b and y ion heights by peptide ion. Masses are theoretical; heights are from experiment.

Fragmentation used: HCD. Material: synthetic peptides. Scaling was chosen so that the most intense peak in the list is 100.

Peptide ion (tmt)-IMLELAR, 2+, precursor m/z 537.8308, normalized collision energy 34
175.119 95 y1
246.156 5 y2
343.254 35 b1
359.240 51 y3
474.295 23 b2
488.283 5 y4
587.379 27 b3
601.367 12 y5
716.421 100 b4
732.407 43 y6
829.505 47 b5
900.543 29 b6

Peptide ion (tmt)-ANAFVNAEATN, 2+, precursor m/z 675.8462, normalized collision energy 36
133.061 28 y1
234.108 27 y2
301.207 5 b1
305.146 3 y3
415.250 10 b2
486.287 42 b3
633.356 100 b4
732.424 54 b5
846.467 38 b6
917.504 18 b7
1046.547 16 b8
1117.584 4 b9

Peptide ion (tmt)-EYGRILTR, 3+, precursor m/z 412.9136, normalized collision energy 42
175.119 100 y1
276.167 39 y2
358.232 9 y6^2+
359.213 95 b1
368.203 58 b4^2+
389.251 69 y3
424.745 10 b5^2+
439.764 36 y7^2+
502.335 51 y4
522.276 30 b2
531.811 4 b7^2+
579.298 32 b3

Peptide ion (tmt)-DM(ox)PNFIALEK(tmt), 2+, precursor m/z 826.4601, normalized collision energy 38
345.197 100 b1
376.276 66 y1
492.233 18 b2
505.318 33 y2
532.321 2 y7^2+
618.402 31 y3
689.440 51 y4
703.328 4 b4
802.524 18 y5
850.397 5 b5
949.592 7 y6
963.481 3 b6
1034.518 2 b7
1063.635 3 y7
1147.602 1 b8
1160.688 15 y8
1276.645 1 b9

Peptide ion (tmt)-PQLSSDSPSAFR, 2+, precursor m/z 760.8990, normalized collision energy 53
175.119 100 y1
322.187 15 y2
327.223 6 b1
393.224 11 y3
455.282 89 b2
480.257 4 y4
568.366 27 b3
577.309 12 y5
655.398 12 b4
664.341 24 y6
742.430 6 b5
857.457 28 b6
944.489 4 b7

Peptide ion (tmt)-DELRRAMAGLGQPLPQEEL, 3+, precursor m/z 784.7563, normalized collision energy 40
132.102 32 y1
261.145 2 y2
345.197 40 b1
372.216 2 b4^2+
390.187 2 y3
450.267 4 b5^2+
474.240 24 b2
485.785 5 b6^2+
518.246 2 y4
551.305 3 b7^2+
586.824 4 b8^2+
587.324 7 b3
615.298 23 y5
671.877 11 b10^2+
700.388 82 b11^2+
728.383 2 y6
743.425 17 b4
764.417 100 b12^2+
805.422 6 y15^2+
812.943 42 b13^2+
869.485 24 b14^2+
982.041 4 b16^2+
1399.768 3 b11

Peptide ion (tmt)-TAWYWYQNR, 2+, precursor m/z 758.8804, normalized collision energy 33
175.119 55 y1
289.162 13 y2
331.218 64 b1
402.255 72 b2
417.220 13 y3
580.284 20 y4
588.334 63 b3
751.398 100 b4
766.363 37 y5
929.426 42 y6
937.477 56 b5
1100.540 24 b6
1115.506 34 y7
1186.543 38 y8
1228.599 10 b7
1342.642 11 b8

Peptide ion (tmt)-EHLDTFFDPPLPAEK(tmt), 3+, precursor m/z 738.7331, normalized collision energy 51
248.639 17 b2^2+
305.182 5 b3^2+
337.208 6 y4^2+
359.213 77 b1
362.695 53 b4^2+
376.276 34 y1
413.219 8 b5^2+
496.272 100 b2
505.318 27 y2
576.355 30 y3
609.356 12 b3
673.408 45 y4
724.383 33 b4
786.492 3 y5
825.430 5 b5
883.545 2 y6
972.499 1 b6

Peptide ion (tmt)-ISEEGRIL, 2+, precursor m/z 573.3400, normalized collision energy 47
132.102 25 y1
245.186 25 y2
343.254 93 b1
401.287 11 y3
430.286 56 b2
451.251 26 b6^2+
458.309 70 y4
559.329 100 b3
587.351 27 y5
688.371 63 b4
716.394 9 y6
745.393 50 b5
803.426 44 y7

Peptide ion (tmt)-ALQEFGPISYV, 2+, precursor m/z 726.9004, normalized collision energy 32
118.086 2 y1
281.150 20 y2
301.207 3 b1
368.182 3 y3
414.291 7 b2
542.350 13 b3
578.318 4 y5
671.393 39 b4
818.461 50 b5
875.482 100 b6
972.535 5 b7
1085.619 25 b8
1172.651 13 b9

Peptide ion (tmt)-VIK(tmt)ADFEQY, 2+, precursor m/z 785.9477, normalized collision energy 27
182.081 1 y1
310.140 4 y2
329.239 12 b1
435.812 5 b4^2+
439.182 1 y3
442.323 7 b2
493.326 100 b5^2+
566.860 10 b6^2+
586.251 2 y4
631.381 55 b7^2+
695.411 89 b8^2+
799.581 4 b3
870.618 2 b4
985.645 7 b5
1129.573 6 y7
1132.713 3 b6
1242.657 12 y8
1261.756 8 b7

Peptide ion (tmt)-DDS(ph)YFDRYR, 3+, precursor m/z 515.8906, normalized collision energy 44
175.119 89 y1
247.645 100 y3^2+
305.159 12 y4^2+
338.182 46 y2
345.197 40 b1
378.693 9 y5^2+
460.224 74 b2
494.283 12 y3
1086.440 7 y7

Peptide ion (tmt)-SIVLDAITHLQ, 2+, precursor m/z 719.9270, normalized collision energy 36
147.076 11 y1
260.160 17 y2
317.202 12 b1
397.219 35 y3
430.286 22 b2
498.267 16 y4
529.355 37 b3
590.350 34 b9^2+
611.351 2 y5
642.439 22 b4
646.892 11 b10^2+
682.388 4 y6
757.466 88 b5
828.503 100 b6
910.499 2 y8
941.587 55 b7
1009.568 1 y9
1042.635 66 b8

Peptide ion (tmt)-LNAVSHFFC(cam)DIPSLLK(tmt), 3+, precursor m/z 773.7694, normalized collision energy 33
343.254 1 b1
376.276 14 y1
393.768 9 y5^2+
426.250 30 b6^2+
489.360 11 y2
499.785 30 b7^2+
528.334 3 b3
573.319 16 b8^2+
602.444 5 y3
627.403 7 b4
653.334 8 b9^2+
689.476 8 y4
710.848 100 b10^2+
714.435 12 b5
767.390 18 b11^2+
786.529 75 y5
851.494 6 b6
899.613 4 y6
998.562 2 b7
1014.640 3 y7
1174.670 3 y8
1321.739 3 y9
1420.688 1 b10